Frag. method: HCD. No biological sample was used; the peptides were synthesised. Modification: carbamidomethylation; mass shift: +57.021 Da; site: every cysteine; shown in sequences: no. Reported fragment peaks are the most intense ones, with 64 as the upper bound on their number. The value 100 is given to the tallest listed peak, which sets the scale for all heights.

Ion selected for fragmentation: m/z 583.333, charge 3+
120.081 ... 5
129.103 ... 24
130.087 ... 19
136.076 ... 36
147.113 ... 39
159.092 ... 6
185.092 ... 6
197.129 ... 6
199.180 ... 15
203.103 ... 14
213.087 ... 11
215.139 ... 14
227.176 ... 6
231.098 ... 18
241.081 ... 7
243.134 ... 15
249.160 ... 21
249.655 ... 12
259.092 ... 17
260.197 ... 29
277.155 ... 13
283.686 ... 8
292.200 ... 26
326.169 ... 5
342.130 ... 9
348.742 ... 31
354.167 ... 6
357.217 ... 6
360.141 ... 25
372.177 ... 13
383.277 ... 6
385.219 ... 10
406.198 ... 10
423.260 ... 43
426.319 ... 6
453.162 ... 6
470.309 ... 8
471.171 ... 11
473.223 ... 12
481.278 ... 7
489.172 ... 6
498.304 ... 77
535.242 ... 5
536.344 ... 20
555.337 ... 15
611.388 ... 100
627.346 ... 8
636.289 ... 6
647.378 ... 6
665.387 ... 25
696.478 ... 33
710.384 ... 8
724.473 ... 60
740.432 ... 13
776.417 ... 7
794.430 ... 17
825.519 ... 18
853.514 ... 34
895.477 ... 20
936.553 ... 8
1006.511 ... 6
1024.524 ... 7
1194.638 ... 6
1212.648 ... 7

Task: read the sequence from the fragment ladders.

The precursor is at m/z 583.333, its charge is 3+, and its neutral mass is 1746.977 Da.

From a start of water plus a proton (19.018), the y ions read from the C-terminal end:
y1 147.113: +128.095 = K
y2 260.197: +113.084 = L/I
y3 423.260: +163.063 = Y
y4 536.344: +113.084 = L/I
y5 665.387: +129.043 = E
y6 794.430: +129.043 = E
y7 895.477: +101.047 = T
y8 1024.524: +129.047 = E
Whole peptide (MH+) minus the last y ion: 723.46 = a gap, not read here

b series, N-terminal end first, starting from the mass of a proton (1.007):
b2 227.176: +226.169 = perhaps L/I + L/I
b3 383.277: +156.101 = R
b4 498.304: +115.027 = D
b5 611.388: +113.084 = L/I
b6 724.473: +113.085 = L/I
b7 853.514: +129.041 = E
b? 1212.648: +359.134 = a gap, not read here

That gives <226.169>RDLLETEELYLK; these steps do not settle the rest. Any L could be I.

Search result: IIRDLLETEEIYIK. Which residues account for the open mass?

226.169: II, 226.168 by calculation
Peptide mass: 1746.977 Da (calculated).

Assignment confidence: almost certain, 99%
Peak assignments: 129.10: y1-H2O, 130.09: y1-NH3, 136.08: imm(Y), 147.11: y1, 199.18: a2, 203.10: internal-ET-CO, 213.09: internal-ET-H2O, 215.14: internal-LE-CO, 227.18: b2, 231.10: internal-ET, 241.08: internal-EE-H2O, 243.13: internal-LE, 249.16: internal-IY-CO, 249.66: b4 2+, 259.09: internal-EE, 260.20: y2, 277.16: internal-IY, 342.13: internal-ETE-H2O, 354.17: internal-EEI-H2O, 360.14: internal-ETE, 372.18: internal-EEI, 383.28: b3, 385.22: internal-IRD, 406.20: internal-EIY, 423.26: y3, 470.31: a4, 473.22: internal-LETE, 481.28: b4-NH3, 498.30: b4, 535.24: internal-EEIY, 536.34: y4, 611.39: b5, 647.38: y5-H2O, 665.39: y5, 696.48: a6, 724.47: b6, 776.42: y6-H2O, 794.43: y6, 825.52: a7, 853.51: b7, 895.48: y7, 936.55: b8-H2O, 1006.51: y8-H2O, 1024.52: y8, 1194.64: b10-H2O, 1212.65: b10